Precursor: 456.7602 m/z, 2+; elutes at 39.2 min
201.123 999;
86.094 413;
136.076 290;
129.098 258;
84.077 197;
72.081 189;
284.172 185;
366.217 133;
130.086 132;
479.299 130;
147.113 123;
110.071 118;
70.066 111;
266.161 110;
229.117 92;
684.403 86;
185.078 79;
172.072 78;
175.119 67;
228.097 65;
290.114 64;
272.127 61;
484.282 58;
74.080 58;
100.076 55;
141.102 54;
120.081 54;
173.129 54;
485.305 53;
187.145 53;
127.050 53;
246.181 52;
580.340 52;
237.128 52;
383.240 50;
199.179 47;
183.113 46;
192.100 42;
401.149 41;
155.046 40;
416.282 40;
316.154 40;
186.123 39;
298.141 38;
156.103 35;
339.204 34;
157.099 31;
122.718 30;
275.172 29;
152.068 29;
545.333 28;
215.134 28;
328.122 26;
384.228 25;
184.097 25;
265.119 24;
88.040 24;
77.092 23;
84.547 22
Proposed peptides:
1. DISLTVHK (confidence 0.99)
Modified residues: none | Calculated monoisotopic mass: 911.5076 Da | Error: -2.0 ppm | Intensity explained: 52% | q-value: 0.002 | Protein: Amino acid ABC transporter, ATP-binding protein (SP_0452, A0A0H2UNL6) | Observed mass: 911.506 Da | Order not fixed by the main ion series: D1-I2
What each peak is:
- y1+, 147.113
- y2+, 284.172
- y3+, 383.240
- y4+, 484.282
- y6+, 684.403
- b2+, 229.117
- b3+, 316.154
- y1-NH3+, 130.086
- y2-H2O+, 266.161
- y3-NH3+, 366.217
- y5-NH3+, 580.340
- b3-H2O+, 298.141
- a1+, 88.040
- a2+, 201.123
- imm V, 72.081
- imm L/I, 86.094
- imm H, 110.071

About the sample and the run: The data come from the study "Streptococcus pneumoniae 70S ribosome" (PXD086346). Species: Streptococcus pneumoniae TIGR4. Sample details: strain: TIGR4; material: purified 70S ribosome; genotype: wild type; extract: in-gel trypsin digest, three gel slices. The sample was digested using trypsin. MS instrument: Q Exactive HF.